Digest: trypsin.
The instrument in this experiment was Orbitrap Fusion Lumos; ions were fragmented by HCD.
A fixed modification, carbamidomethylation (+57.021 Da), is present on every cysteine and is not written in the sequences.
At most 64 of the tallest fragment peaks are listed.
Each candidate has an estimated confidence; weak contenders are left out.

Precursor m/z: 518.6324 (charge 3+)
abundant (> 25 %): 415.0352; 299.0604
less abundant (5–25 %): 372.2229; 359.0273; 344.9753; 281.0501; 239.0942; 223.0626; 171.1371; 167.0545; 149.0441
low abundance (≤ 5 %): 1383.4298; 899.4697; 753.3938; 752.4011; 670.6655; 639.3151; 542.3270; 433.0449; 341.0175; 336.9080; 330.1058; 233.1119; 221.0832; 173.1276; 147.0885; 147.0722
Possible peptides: {"NVRPGDLFLAVPGAK": "probable, 90%"}
Modified residues: none | Molecular formula: C71H116N20O19 | Calculated mass: 1552.8726 Da | Error: +1.8 ppm | Bond coverage: 5 of 14 | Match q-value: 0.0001 | Observed mass: 1552.875 Da | Residues whose order the peaks leave open: N1-D6, A10-V11, P12-K15
Assignments:
* 372.2229 = y4
* 542.3270 = y6
* 639.3151 = b6
* 752.4011 = b7
* 899.4697 = b8